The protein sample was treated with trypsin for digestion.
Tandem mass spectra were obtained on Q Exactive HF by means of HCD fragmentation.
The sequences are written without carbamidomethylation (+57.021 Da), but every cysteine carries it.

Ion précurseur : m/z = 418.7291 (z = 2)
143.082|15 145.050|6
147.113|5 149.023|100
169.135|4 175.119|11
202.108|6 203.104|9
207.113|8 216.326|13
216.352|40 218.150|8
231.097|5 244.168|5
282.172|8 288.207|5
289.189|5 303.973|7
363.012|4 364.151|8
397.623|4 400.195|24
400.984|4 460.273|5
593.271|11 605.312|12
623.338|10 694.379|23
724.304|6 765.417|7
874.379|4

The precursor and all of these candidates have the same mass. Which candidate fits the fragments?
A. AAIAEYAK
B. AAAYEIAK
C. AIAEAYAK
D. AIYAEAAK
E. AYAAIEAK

B (AAAYEIAK).

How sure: 0.99
Peak assignments: 147.113 -> y1 +K; 218.150 -> y2 +A; 460.273 -> y4 +EI; 623.338 -> y5 +Y; 694.379 -> y6 +A; 765.417 -> y7 +A; 143.082 -> b2 +AA